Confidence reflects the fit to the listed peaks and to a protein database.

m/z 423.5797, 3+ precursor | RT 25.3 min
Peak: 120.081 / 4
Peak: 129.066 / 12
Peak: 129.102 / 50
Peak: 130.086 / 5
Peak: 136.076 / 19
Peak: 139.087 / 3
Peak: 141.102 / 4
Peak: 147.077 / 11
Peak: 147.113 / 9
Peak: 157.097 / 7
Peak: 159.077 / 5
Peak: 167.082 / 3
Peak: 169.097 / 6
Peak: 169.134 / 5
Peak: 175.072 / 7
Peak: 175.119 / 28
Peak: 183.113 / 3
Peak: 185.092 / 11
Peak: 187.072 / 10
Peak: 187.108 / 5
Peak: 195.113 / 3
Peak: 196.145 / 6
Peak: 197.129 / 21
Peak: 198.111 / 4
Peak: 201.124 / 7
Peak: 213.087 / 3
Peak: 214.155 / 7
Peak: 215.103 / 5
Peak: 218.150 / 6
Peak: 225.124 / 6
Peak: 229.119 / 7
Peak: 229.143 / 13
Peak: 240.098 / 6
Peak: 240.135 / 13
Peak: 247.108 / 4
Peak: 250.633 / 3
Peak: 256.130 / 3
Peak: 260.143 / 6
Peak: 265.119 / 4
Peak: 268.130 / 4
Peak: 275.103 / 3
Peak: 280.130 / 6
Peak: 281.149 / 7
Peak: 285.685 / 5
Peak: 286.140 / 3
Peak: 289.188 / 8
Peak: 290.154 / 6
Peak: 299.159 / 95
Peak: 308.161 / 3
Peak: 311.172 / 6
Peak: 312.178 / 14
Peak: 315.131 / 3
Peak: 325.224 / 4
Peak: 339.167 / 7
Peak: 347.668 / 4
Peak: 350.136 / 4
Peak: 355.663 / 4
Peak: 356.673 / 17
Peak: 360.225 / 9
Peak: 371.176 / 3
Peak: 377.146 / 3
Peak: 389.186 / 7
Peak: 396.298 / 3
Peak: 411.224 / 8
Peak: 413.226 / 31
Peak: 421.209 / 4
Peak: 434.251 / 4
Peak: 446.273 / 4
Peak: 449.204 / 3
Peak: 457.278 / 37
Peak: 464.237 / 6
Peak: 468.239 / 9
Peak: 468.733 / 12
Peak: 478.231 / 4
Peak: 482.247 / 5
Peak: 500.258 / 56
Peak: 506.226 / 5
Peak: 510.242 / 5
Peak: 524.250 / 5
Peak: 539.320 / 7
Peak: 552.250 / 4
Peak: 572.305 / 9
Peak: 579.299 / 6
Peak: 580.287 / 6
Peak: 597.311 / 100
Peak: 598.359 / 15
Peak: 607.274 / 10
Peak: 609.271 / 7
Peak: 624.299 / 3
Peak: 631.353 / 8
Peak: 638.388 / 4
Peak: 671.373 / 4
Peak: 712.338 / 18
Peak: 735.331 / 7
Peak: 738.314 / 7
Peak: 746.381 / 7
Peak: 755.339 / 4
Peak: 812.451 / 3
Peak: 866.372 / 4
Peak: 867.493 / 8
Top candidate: SSVKPVVDPAAAK
Assignment confidence: 0.99
Next best: none close
Mods: none | Elemental formula: C56H97N15O18 | Calculated monoisotopic mass: 1267.7136 Da | Mass error: +2.9 ppm | From protein: Anamorsin (Ciapin1, G3HIL4) | Protein positions: 182-194 | Residues whose order the peaks leave open: V3-K4, P5-V6
Ion assignments: y(1)-H2O (129.10) | y(1)-NH3 (130.09) | a(2) (147.08) | y(1) (147.11) | b(2) (175.07) | y(2)-NH3 (201.12) | y(2) (218.15) | y(5)²⁺ (229.14) | b(3)-H2O (256.13) | y(3) (289.19) | y(4) (360.23) | y(9)²⁺ (434.25) | y(5) (457.28) | y(11)-NH3²⁺ (539.32) | y(6) (572.31) | b(6) (598.36) | y(7) (671.37) | b(8) (812.45) | y(9) (867.49)
Probable co-eluting peptide: MKEYGEQIDPSTHR [z=4] - y(1) (175.12) | b(2) (260.14) | y(2) (312.18) | b(3) (389.19) | y(3) (413.23) | y(4) (500.26) | b(4) (552.25) | y(5) (597.31) | b(5) (609.27) | y(6) (712.34) | b(6) (738.31) | b(7) (866.37)

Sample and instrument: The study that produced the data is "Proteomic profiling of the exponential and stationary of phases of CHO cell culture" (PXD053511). Sample: Cricetulus griseus. Experimental condition: strain: CHO-K1GS (non-antibody producing); material: cell pellet; medium: CD FortiCHO with 4 mM L-glutamine; treatment: cycloheximide before harvest; dose: 100 µg/ml for 5 min; time: 96 h (exponential phase). Protein cleavage by trypsin. Fragmentation was carried out by HCD, with Orbitrap Eclipse as the instrument.